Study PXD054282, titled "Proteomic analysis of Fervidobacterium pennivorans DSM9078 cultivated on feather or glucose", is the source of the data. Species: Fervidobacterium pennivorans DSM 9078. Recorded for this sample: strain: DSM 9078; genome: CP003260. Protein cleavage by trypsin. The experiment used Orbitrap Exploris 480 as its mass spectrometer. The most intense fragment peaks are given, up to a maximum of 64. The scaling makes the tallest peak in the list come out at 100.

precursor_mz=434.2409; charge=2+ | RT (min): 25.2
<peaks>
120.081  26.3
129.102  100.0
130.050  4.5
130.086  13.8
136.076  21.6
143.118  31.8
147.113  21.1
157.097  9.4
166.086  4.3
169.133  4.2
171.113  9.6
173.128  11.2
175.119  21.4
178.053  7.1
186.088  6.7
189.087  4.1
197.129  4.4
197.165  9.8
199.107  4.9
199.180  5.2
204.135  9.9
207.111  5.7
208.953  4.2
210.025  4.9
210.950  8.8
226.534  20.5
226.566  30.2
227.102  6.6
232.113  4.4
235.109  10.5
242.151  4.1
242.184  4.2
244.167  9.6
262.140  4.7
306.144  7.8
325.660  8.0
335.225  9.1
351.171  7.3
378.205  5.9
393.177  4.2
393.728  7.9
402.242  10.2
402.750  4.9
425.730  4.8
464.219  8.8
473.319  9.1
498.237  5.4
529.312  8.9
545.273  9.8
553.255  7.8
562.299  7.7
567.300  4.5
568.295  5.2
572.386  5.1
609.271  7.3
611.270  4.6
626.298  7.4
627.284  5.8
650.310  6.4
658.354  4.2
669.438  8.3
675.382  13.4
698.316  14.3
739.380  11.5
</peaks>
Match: KIQFM(+15.99)GK, firm
Mods: oxidation on M5
Monoisotopic mass: 866.4684 Da
Precursor error: -1.3 ppm
Share of listed intensity explained: 37%
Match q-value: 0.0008
Source protein: 5'-nucleotidase/2',3'-cyclic phosphodiesterase-like hydrolase (Ferpe_1001, H9UC67)
Location: 454-460
Stretches of unproven order: none
Interpreted peaks:
| m/z | ion |
|---|---|
| 147.113 | y1 |
| 204.135 | y2 |
| 351.171 | y3 |
| 498.237 | y4 |
| 626.298 | y5 |
| 739.380 | y6 |
| 242.184 | b2 |
| 129.102 | y1-H2O |
| 130.086 | y1-NH3 |
| 562.299 | y5-CH4SO |
| 609.271 | y5-NH3 |
| 675.382 | y6-CH4SO |
| 402.242 | precursor-CH4SO 2+ |
| 425.730 | precursor-NH3 2+ |
| 120.081 | imm(F) |
Probably mixed in: AVAYAMDK (2+, m/z 434.72): b2 171.113, b3 242.151, y2 262.140, y3 393.177, y4 464.219, y5 627.284, y6 698.316